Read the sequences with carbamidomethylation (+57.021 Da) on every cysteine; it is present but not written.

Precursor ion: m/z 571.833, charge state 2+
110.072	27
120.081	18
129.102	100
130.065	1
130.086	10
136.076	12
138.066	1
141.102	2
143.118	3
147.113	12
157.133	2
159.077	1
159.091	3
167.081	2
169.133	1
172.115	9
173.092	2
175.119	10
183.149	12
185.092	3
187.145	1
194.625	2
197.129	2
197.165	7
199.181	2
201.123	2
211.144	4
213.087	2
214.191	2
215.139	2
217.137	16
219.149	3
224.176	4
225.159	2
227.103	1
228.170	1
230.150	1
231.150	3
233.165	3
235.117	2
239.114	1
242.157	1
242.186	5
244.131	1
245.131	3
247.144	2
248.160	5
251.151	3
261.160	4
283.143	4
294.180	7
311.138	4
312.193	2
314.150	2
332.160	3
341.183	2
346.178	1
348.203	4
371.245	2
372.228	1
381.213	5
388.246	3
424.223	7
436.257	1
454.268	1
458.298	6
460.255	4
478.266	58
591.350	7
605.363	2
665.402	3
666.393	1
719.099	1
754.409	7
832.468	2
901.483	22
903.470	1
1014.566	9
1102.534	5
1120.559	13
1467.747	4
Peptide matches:
- KLFYIPSFK [0.99]
Mods: none
Formula: C59H87N11O12
Theoretical neutral mass: 1141.6536 Da
Share of listed intensity explained: 59%
Cleavages seen: 8 of 8
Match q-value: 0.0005
From protein: glycine--tRNA ligase (LOC100824721, A0A0Q3FLU4)
Ions assigned:
| m/z | ion |
|---|---|
| 120.081 | immonium F |
| 129.102 | y1-H2O |
| 130.086 | y1-NH3 |
| 136.076 | immonium Y |
| 147.113 | y1 |
| 214.191 | a2 |
| 224.176 | b2-H2O |
| 225.159 | b2-NH3 |
| 242.186 | b2 |
| 294.180 | y2 |
| 314.150 | PSF-H2O internal |
| 332.160 | PSF internal |
| 371.245 | b3-H2O |
| 372.228 | b3-NH3 |
| 381.213 | y3 |
| 424.223 | LFY internal |
| 460.255 | y4-H2O |
| 478.266 | y4 |
| 591.350 | y5 |
| 665.402 | b5 |
| 754.409 | y6 |
| 901.483 | y7 |
| 1014.566 | y8 |

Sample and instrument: In terms of species, the sample is from Brachypodium distachyon. Co-IP eluates run briefly on 12.5% SDS-PAGE, excised as single band, reduced, alkylated, in-gel trypsin digested; nanoLC on C18 PepMap 25 cm, 30 min gradient; Q Exactive HF-X top-15 DDA with HCD. Sample details: material: leaf; health: healthy; extract: co-immunoprecipitation eluate, in-gel trypsin digest. Peptides were produced with trypsin as the protease. These are deconvoluted peaks, so an ion of higher charge, the precursor included, can appear at its 1+ m/z.